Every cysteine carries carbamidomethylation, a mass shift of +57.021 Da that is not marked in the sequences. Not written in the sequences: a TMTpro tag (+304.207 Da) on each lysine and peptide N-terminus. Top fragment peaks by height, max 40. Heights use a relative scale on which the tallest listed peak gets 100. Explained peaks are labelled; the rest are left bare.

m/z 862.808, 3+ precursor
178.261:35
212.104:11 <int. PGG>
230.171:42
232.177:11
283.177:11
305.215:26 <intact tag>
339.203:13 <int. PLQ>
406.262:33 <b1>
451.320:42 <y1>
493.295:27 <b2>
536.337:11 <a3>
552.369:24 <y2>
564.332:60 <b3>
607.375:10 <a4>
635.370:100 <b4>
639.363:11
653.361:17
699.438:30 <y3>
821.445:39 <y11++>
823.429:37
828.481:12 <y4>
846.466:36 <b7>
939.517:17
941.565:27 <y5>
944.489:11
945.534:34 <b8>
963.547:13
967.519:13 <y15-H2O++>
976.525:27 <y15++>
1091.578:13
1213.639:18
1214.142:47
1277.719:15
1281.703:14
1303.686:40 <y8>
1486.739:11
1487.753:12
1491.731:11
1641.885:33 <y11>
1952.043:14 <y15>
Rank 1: TSAAPGGVPLQPQDLEFTK with a sodium ion in place of a proton (+21.982 Da); the site is not settled 90%
Species: Mus musculus; Precursor neutral mass: 2585.402 Da

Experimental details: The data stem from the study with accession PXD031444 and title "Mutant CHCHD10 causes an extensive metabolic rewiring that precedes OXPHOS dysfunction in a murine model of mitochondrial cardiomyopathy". The sample was taken from Mus musculus. Conditions of this sample: material: heart. The proteins had been digested by trypsin. Note that the data were acquired on Orbitrap Fusion Lumos with HCD fragmentation.